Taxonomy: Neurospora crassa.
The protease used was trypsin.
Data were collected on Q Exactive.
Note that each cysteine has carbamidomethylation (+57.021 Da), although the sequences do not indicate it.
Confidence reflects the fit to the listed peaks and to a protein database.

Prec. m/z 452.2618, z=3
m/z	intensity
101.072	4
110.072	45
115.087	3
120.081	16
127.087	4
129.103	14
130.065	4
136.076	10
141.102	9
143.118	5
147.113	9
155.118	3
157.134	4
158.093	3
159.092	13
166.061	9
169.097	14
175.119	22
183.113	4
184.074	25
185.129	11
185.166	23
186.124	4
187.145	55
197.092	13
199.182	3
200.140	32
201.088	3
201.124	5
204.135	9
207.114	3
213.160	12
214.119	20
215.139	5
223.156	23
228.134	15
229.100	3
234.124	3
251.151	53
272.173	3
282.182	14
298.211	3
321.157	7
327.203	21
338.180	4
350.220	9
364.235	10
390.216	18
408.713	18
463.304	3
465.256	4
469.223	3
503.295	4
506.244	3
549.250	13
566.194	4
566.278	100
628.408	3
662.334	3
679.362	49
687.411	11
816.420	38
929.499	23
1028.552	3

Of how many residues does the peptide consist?
A total of 11 residues.

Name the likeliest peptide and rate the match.
VNLVIHLPMYR (prob. 99%)

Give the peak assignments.
Imm-H (110.072); Imm-Y (136.076); y1-17 (158.093); y1 (175.119); int. LV-28 (185.166); a2 (186.124); b2-17 (197.092); int. NL-28 (200.140); int. LV (213.160); b2 (214.119); int. IH-28 (223.156); int. NL (228.134); int. PM (229.100); int. IH (251.151); y2-17 (321.157); b3 (327.203); y2 (338.180); int. VIH (350.220); int. IHL (364.235); y6^2 (408.713); int. LVIH (463.304); y7^2 (465.256); y3 (469.223); y4-17 (549.250); y4 (566.278); y5-17 (662.334); y5 (679.362); y6 (816.420); y7 (929.499)